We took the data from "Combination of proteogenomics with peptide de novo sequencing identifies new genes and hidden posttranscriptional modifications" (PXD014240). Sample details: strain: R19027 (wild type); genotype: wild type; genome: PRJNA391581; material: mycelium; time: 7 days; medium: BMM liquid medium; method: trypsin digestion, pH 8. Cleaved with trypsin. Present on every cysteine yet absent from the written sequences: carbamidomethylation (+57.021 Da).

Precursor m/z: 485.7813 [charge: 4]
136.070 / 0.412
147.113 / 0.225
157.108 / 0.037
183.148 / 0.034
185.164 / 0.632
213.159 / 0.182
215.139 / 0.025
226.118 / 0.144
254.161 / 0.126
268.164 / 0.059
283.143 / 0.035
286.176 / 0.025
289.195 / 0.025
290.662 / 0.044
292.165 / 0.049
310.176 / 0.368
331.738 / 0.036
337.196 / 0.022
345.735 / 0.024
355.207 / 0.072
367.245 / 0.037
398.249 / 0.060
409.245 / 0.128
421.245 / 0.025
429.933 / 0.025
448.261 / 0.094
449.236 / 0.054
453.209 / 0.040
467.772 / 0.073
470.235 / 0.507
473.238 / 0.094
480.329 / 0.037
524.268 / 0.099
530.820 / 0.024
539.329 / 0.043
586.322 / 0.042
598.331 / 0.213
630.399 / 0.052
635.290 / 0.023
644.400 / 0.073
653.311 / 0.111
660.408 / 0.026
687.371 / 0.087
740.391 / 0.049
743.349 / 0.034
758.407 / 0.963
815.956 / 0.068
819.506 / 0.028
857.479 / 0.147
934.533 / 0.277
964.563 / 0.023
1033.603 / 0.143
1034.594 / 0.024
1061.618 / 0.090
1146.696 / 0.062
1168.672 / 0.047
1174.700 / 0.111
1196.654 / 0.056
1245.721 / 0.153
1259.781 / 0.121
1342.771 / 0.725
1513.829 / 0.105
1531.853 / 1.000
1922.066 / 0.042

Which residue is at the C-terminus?
Lysine, K.

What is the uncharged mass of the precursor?
Result 1939.096 Da; calc: (m/z − 1.00728) × 4.

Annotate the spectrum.
y1 +K = 147.113, y2 +Y = 310.176, y3 +V = 409.245, y4 +D = 524.268, y5 +Q(+0.98) = 653.311, y10 = 1245.721, y11 +P = 1342.771, y11+++ = 448.261, b2 +RP = 254.161, b3 +T = 355.207, b4 +D = 470.235, b5 +K = 598.331, b8 +PLR = 964.563, b9++ +L = 539.329, b10 +P = 1174.700, b11++ +L = 644.400, b11+++ = 429.933, b13 +Q(+0.98)D = 1531.853, b14++ +V = 815.956, y2-H2O = 292.165, b3-H2O = 337.196, b4-NH3 = 453.209, b5-H2O++ = 290.662, b9-NH3++ = 530.820, b13-H2O = 1513.829, int(PLR) = 367.245, int(PLRL) = 480.329

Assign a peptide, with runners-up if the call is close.
RPTDKPLRLPLQ(+0.98)DVYK (confidence 99%)